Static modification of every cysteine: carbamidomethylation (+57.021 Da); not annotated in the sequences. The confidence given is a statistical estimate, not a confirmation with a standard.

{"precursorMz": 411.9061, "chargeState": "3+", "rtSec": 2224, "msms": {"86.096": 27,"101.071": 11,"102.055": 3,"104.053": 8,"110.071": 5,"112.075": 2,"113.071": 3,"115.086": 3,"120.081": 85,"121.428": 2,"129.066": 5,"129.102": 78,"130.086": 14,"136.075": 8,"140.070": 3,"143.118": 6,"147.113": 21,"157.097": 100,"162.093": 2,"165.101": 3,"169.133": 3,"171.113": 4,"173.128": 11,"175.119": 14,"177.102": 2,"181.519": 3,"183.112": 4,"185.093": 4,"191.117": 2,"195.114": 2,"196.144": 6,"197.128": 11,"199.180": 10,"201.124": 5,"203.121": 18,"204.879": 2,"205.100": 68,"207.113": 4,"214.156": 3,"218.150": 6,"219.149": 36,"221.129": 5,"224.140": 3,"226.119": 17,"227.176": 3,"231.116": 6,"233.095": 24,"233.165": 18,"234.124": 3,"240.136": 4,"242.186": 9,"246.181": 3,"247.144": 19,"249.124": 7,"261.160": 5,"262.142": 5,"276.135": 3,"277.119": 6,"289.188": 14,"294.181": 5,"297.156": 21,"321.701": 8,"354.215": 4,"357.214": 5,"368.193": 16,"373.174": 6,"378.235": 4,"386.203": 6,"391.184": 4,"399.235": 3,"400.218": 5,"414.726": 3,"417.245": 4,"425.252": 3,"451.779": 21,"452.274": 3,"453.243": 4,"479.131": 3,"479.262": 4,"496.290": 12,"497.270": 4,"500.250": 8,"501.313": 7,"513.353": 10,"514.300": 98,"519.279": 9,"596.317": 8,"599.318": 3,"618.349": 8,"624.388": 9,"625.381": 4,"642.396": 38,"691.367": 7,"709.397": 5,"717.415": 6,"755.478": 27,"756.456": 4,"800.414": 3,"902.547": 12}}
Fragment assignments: y1 at 147.11; y2 at 218.15; y3 at 289.19; y4 at 417.25; y5 at 514.30; y6 at 642.40; y6++ at 321.70; y7 at 755.48; y8 at 902.55; y8++ at 451.78; y9++ at 501.31; b2 at 233.10; y1-H2O at 129.10; y1-NH3 at 130.09; y2-NH3 at 201.12; y4-H2O at 399.24; y4-NH3 at 400.22; y5-NH3 at 497.27; a2 at 205.10; MV-CO internal at 203.12; VF-CO internal at 219.15; PQ internal at 226.12; MV internal at 231.12; FL-CO internal at 233.17; LK internal at 242.19; VF internal at 247.14; FL internal at 261.16; PQA internal at 297.16; KPQ internal at 354.22; PQAA internal at 368.19; KPQA internal at 425.25; imm(L/I) at 86.10; imm(Q) at 101.07; imm(M) at 104.05; imm(F) at 120.08
Interpretation: TMVFLKPQAAK
Confidence: 99%
Modifications: none
Theoretical neutral mass: 1232.6951 Da
Precursor error: +1.1 ppm
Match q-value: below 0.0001
Protein: Myosin-D (Q9XYF6)
Protein's organism: Toxoplasma gondii
Observed mass: 1232.696 Da
Order not shown by the fragments: T1-M2

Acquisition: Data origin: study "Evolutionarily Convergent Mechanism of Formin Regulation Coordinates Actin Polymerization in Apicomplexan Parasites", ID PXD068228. Organism(s): Toxoplasma gondii ME49. Recorded for this sample: strain: ME49; extract: in-gel tryptic digest. Digested with trypsin. Instrument used: Orbitrap Eclipse.